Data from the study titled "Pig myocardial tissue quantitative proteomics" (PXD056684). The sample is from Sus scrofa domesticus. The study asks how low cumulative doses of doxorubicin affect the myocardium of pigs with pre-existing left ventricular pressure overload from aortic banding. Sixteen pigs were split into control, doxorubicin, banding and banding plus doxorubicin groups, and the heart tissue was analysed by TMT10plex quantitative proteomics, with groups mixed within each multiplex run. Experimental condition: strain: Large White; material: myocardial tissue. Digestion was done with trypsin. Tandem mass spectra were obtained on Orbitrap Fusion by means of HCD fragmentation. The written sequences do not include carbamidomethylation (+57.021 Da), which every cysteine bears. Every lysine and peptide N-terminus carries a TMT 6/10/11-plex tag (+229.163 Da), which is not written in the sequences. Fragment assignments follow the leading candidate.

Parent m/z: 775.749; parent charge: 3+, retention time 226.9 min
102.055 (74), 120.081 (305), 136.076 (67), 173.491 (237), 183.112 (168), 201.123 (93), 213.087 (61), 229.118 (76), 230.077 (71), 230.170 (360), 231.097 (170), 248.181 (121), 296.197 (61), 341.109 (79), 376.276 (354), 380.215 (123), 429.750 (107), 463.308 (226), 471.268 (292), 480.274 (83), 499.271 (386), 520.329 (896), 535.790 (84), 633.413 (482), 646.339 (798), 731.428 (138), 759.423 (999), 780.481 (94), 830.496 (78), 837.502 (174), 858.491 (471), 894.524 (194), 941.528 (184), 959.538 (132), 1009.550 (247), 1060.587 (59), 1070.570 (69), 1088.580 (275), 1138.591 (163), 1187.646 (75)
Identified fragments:
376.276,y1+
463.308,y2+
520.329,y3+
633.413,y4+
780.481,y5+
837.502,y6+
894.524,y7+
1009.550,y8+
1138.591,y9+
499.271,b3+
646.339,b4+
759.423,b5+
858.491,b6+
959.538,b7+
1088.580,b8+
1187.646,b9+
941.528,b7-H2O+
1070.570,b8-H2O+
731.428,a5+
830.496,a6+
1060.587,a8+
183.112,int(VT-H2O)
201.123,int(VT)
213.087,int(PD)
229.118,int(EV)
230.077,int(N[Deamidated]GG)
231.097,int(TE)
102.055,E immonium
120.081,F immonium
230.170,cleaved tag
Call: GPDFLVTEVEN[Deamidated]GGFLGSK
Confidence: secure
Close rivals: none close
PTMs: deamidation on N11
Formula: C100[13C]8H167N21[15N]2O33
Monoisotopic mass: 2324.2306 Da
Explained intensity: 86%
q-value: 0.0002
Species: Sus scrofa
Measured neutral mass: 2324.225 Da
Residues the ladder does not order: G1-D3